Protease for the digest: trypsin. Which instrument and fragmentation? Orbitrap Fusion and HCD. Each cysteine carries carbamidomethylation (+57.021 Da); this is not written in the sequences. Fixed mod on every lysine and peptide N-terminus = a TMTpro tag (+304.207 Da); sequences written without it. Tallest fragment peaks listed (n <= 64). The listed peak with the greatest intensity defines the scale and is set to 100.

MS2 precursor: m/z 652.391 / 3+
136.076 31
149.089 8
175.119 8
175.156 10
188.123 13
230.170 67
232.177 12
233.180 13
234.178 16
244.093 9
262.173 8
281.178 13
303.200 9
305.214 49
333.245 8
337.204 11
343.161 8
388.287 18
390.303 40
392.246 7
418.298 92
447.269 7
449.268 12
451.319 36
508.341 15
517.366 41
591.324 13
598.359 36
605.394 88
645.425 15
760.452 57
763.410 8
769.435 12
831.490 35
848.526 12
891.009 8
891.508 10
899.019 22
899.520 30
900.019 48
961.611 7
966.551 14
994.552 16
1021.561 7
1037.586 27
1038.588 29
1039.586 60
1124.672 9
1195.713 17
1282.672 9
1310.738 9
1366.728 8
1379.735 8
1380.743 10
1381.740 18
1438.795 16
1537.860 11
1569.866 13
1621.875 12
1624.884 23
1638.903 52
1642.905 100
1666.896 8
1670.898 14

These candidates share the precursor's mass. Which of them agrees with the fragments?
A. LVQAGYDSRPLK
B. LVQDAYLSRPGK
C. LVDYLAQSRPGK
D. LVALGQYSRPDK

Pick B, LVQDAYLSRPGK.

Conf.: 99%
Peak assignments: 136.076 is Y immonium; 244.093 is int. QD; 303.200 is y3++; 305.214 is intact tag; 343.161 is int. VQD; 390.303 is a1; 418.298 is b1; 451.319 is y1; 508.341 is y2; 517.366 is b2; 598.359 is y8++; 605.394 is y3; 645.425 is b3; 760.452 is b4; 769.435 is y11++; 831.490 is b5; 848.526 is y5; 961.611 is y6; 966.551 is a6; 994.552 is b6; 1124.672 is y7; 1195.713 is y8; 1310.738 is y9; 1438.795 is y10; 1537.860 is y11